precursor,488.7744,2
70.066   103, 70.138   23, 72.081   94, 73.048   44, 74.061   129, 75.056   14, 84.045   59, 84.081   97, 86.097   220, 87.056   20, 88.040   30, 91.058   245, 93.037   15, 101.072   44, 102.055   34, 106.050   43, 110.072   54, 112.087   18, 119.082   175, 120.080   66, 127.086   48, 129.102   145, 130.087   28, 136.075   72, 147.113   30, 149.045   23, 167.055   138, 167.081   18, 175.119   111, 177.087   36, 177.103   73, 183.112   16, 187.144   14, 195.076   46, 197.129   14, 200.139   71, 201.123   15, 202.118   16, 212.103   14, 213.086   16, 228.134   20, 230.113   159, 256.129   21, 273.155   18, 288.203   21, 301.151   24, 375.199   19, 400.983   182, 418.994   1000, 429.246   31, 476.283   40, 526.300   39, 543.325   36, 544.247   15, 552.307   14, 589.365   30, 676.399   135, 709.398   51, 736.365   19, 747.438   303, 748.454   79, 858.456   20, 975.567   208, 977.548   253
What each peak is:
175.119	y(1)
288.203	y(2)
476.283	y(4)
589.365	y(5)
676.399	y(6)
747.438	y(7)
230.113	b(2)
301.151	b(3)
429.246	y(8)-18(2+)
212.103	b(2)-18
213.086	b(2)-17
74.061	a(1)
202.118	a(2)
273.155	a(3)
84.045	Imm-Q-17
86.097	Imm-L/I
101.072	Imm-Q
112.087	Imm-R-17
Assignment: TQASLSTLR - very high, 99%
Modifications: none
Theoretical neutral mass: 975.5349 Da
Precursor error: -0.7 ppm
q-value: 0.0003
Observed mass: 975.534 Da
Order taken from the database: T1-Q2, S6-T7

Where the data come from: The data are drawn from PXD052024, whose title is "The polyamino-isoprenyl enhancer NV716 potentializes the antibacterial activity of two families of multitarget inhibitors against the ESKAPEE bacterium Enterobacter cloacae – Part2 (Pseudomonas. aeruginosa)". Sampled organism(s): Pseudomonas aeruginosa BWHPSA046. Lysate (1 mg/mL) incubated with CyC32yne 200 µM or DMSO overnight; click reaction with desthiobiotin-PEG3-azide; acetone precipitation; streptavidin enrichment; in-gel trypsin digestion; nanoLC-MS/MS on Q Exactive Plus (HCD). Sample details: strain: PAO1; material: total cell lysate; extract: streptavidin enrichment of desthiobiotin-clicked proteins. Digestion: trypsin. The experiment used Q Exactive Plus as its mass spectrometer. Fragments with a clear isotope pattern were recalculated as singly charged ions.